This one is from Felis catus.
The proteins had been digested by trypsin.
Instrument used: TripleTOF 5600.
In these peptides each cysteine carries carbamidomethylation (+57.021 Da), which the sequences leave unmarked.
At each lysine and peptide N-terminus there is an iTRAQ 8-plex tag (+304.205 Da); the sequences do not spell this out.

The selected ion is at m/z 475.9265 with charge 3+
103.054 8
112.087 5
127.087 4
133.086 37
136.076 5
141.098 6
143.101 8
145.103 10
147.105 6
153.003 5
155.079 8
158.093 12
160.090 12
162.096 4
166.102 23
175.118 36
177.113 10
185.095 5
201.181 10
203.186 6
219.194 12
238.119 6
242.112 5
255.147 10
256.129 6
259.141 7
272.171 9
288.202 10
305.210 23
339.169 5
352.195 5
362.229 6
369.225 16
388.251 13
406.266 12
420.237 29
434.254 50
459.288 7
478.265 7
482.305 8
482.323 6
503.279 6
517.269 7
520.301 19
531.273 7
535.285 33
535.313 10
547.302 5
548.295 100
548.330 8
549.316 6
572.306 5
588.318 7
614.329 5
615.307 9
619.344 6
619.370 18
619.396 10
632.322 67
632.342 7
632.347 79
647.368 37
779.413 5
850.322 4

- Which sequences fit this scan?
  1) ENVFPGTTTR | high

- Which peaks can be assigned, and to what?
  112.087 -> imm. R-NH3; 158.093 -> y1-NH3; 175.118 -> y1; 238.119 -> int. PGT-H2O; 256.129 -> int. PGT; 259.141 -> y2-NH3; 406.266 -> a1; 434.254 -> b1; 478.265 -> y4; 517.269 -> y5-H2O; 520.301 -> a2; 531.273 -> b2-NH3; 535.285 -> y5; 548.295 -> b2; 614.329 -> y6-H2O; 615.307 -> y6-NH3; 619.370 -> a3; 632.342 -> y6; 647.368 -> b3; 779.413 -> y7